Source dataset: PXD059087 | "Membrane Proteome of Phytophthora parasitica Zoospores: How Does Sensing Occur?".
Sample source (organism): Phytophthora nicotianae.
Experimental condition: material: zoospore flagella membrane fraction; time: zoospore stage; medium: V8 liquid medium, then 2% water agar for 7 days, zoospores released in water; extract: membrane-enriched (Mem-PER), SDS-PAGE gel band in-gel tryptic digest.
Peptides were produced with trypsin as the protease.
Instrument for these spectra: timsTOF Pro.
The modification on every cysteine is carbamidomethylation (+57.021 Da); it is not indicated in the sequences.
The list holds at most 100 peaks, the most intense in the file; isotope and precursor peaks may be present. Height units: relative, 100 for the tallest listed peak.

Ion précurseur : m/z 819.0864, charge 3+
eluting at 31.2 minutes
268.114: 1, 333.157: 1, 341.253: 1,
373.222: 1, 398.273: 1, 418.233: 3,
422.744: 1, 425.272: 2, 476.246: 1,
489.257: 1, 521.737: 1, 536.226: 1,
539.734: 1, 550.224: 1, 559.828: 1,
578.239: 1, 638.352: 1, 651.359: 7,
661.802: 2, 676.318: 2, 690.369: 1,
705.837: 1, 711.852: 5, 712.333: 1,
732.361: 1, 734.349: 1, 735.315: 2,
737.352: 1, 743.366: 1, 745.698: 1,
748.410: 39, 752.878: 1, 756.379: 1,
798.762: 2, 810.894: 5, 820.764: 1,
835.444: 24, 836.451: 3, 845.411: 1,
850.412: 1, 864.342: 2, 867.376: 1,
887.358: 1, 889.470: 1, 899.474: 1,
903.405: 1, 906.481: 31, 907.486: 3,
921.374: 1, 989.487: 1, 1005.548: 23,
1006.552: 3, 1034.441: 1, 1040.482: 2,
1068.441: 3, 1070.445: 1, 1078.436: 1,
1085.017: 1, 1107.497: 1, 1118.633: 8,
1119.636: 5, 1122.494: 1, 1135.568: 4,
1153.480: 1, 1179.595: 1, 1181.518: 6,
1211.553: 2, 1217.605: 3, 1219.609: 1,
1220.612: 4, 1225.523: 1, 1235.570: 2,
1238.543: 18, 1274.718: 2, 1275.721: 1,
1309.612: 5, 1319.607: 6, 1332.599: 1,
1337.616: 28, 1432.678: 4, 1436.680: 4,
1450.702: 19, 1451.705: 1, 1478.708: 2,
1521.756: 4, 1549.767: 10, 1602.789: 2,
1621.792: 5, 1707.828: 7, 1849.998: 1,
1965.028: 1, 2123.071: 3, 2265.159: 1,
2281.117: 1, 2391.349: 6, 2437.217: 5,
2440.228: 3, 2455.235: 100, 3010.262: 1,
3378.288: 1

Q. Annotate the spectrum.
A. {"333.16": "b3", "418.23": "y7²⁺", "559.83": "y10²⁺", "651.36": "y5", "748.41": "y6", "810.89": "b16²⁺", "835.44": "y7", "836.45": "y7 iso1", "845.41": "b17-H2O²⁺", "864.34": "b8", "889.47": "y8-NH3", "906.48": "y8", "907.49": "y8 iso1", "921.37": "b9", "1005.55": "y9", "1006.55": "y9 iso1", "1068.44": "b10", "1118.63": "y10", "1119.64": "y10 iso1", "1135.57": "y21²⁺", "1181.52": "b11", "1238.54": "b12", "1274.72": "y12", "1275.72": "y12 iso1", "1309.61": "a13", "1319.61": "b13-H2O", "1337.62": "b13", "1432.68": "b14-H2O", "1450.70": "b14", "1451.71": "b14 iso1", "1521.76": "a15", "1549.77": "b15", "1602.79": "b16-H2O", "1707.83": "b17", "1850.00": "y17", "1965.03": "y18", "2123.07": "y20", "2281.12": "b22", "2455.24": "prec"}

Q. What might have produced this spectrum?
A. GKM[+15.9949]GTDEEGFIGVLVASPPEHLR
P(correct): 99%